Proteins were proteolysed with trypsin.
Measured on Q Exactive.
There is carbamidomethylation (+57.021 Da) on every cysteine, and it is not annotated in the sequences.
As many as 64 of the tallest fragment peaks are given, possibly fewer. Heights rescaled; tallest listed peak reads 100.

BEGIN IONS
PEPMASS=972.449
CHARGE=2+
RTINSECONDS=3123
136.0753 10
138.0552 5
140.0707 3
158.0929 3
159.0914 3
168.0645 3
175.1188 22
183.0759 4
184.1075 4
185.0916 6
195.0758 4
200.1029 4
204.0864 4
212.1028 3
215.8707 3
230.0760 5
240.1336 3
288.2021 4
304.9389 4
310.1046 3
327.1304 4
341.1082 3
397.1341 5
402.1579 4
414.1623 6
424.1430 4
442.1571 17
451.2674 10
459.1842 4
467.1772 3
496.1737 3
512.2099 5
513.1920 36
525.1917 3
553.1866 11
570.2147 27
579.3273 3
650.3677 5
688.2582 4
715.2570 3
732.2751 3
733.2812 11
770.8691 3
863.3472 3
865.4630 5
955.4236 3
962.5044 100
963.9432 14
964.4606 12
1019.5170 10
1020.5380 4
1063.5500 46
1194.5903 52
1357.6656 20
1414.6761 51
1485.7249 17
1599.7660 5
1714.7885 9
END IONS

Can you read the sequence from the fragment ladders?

Taking the precursor at m/z 972.449 with its charge of 2+, we get a neutral mass of 1942.883 Da.

Stepping through the y ions from the C-terminus, beginning from water plus a proton (19.018):
y1 175.1188: +156.1010 = R
y2 288.2021: +113.0833 = L/I
y3 451.2674: +163.0653 = Y
y4 579.3273: +128.0599 = Q
y5 650.3677: +71.0404 = A
y7 865.4630: +215.0953 = perhaps N + T, or Q + S (order unknown)
y8 962.5044: +97.0414 = P
y9 1063.5500: +101.0456 = T
y10 1194.5903: +131.0403 = M
y11 1357.6656: +163.0753 = Y
y12 1414.6761: +57.0105 = G
y13 1485.7249: +71.0488 = A
y14 1599.7660: +114.0411 = N
y15 1714.7885: +115.0225 = D
Delta mass, final y ion to intact peptide (MH+): 229.10 = perhaps Q + T (order unknown)

Sequence with mass gaps: <229.10>DNAGYMTP<215.0953>AQYLR. L = Leu or Ile.

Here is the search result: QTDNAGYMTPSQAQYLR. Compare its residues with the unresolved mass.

- QT: calculated 229.106, observed 229.10
- SQ: calculated 215.091, observed 215.0953
Calculated mass 1942.884 Da; observed 1942.883 Da.

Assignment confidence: 99%
Assignments: 962.5044 y_8; 1194.5903 y_10; 1414.6761 y_12; 1063.5500 y_9; 513.1920 b_5-NH3; 570.2147 b_6-NH3; 175.1188 y_1; 1357.6656 y_11; 1485.7249 y_13; 442.1571 b_4-NH3; 963.9432 p-NH3 2+; 733.2812 b_7-NH3; 451.2674 y_3; 136.0753 imm(Y); 1714.7885 y_15; 185.0916 PS internal; 650.3677 y_5; 1599.7660 y_14; 230.0760 DN internal; 865.4630 y_7; 512.2099 b_5-H2O; 288.2021 y_2; 327.1304 b_3-H2O; 200.1029 QA internal; 459.1842 b_4; 158.0929 y_1-NH3; 579.3273 y_4; 863.3472 b_8-H2O; 212.1028 b_2-H2O